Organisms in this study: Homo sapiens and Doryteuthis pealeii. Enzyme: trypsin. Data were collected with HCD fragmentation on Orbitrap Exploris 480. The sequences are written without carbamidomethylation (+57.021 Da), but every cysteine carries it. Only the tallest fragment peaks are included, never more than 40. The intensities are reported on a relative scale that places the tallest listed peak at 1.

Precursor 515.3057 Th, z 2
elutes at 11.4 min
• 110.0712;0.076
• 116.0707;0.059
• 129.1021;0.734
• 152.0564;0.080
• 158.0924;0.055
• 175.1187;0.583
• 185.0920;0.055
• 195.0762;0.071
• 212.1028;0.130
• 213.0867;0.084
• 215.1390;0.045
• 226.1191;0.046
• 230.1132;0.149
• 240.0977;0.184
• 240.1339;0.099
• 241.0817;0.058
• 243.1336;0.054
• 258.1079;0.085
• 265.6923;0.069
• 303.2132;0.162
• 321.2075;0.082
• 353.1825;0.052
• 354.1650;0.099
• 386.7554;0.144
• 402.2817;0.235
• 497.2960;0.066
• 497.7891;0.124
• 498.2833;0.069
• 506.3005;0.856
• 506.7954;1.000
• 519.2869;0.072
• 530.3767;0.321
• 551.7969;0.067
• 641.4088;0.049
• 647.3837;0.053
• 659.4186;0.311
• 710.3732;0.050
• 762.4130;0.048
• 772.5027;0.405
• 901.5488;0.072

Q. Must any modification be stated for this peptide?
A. None to report.

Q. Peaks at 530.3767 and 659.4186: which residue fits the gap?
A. Difference 129.0419, in line with glutamate (E) (residue mass 129.0426).

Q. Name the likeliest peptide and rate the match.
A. QELEKVKR (confidence 99%)

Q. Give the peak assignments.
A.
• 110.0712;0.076 none
• 116.0707;0.059 none
• 129.1021;0.734 none
• 152.0564;0.080 none
• 158.0924;0.055 y1-NH3
• 175.1187;0.583 y1
• 185.0920;0.055 none
• 195.0762;0.071 none
• 212.1028;0.130 none
• 213.0867;0.084 none
• 215.1390;0.045 internal-EL-CO
• 226.1191;0.046 none
• 230.1132;0.149 a2
• 240.0977;0.184 b2-H2O
• 240.1339;0.099 none
• 241.0817;0.058 b2-NH3
• 243.1336;0.054 internal-EL
• 258.1079;0.085 b2
• 265.6923;0.069 y4²⁺
• 303.2132;0.162 y2
• 321.2075;0.082 y5-H2O²⁺
• 353.1825;0.052 b3-H2O
• 354.1650;0.099 b3-NH3
• 386.7554;0.144 y6²⁺
• 402.2817;0.235 y3
• 497.2960;0.066 none
• 497.7891;0.124 none
• 498.2833;0.069 none
• 506.3005;0.856 parent-H2O²⁺
• 506.7954;1.000 parent-NH3²⁺
• 519.2869;0.072 none
• 530.3767;0.321 y4
• 551.7969;0.067 none
• 641.4088;0.049 y5-H2O
• 647.3837;0.053 none
• 659.4186;0.311 y5
• 710.3732;0.050 b6-NH3
• 762.4130;0.048 none
• 772.5027;0.405 y6
• 901.5488;0.072 y7

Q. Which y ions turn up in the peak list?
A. y1, y2, y3, y4, y5, y6 and y7.

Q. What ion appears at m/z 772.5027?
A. At m/z 772.5027: y6, corresponding to the last 6 residues (LEKVKR), charge 1+.